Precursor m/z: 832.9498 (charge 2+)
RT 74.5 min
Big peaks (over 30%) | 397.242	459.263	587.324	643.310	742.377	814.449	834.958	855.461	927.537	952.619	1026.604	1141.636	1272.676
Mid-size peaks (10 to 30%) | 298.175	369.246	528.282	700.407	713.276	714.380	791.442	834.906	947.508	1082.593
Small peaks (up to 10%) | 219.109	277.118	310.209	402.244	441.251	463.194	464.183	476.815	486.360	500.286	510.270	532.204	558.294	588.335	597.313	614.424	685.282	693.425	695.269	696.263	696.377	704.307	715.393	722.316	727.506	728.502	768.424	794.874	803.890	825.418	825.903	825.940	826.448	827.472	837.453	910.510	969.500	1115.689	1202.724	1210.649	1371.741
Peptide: AFEDSYPQLQLIIK
Probability: 0.90
Mods: none | Chemical formula: C78H121N17O23 | Theoretical neutral mass: 1663.8821 Da | Matched intensity: 13% | Protein: VPS35 endosomal protein-sorting factor-like (VPS35L, Q7Z3J2)
Fragment assignments: {"b2": 219.109, "y8^2": 476.815, "y4": 486.360, "b5-H2O": 532.204, "y5": 614.424, "a6": 685.282, "b6-H2O": 695.269, "b6": 713.276, "y12-NH3^2": 715.393, "y6": 727.506, "y8": 952.619, "y9": 1115.689, "y10": 1202.724}

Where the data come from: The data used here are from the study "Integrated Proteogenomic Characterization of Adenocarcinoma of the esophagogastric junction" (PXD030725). organism=Homo sapiens. Proteomic and phosphoproteomic profiling of esophagogastric junction adenocarcinoma tumors and paired normal adjacent tissues from patients. The design supports tumor versus normal adjacent tissue comparisons and comparison of proteomic subtypes among tumors. Recorded for this sample: material: esophagogastric junction tissue. Enzyme used for proteolysis: trypsin. The data come from autoflex.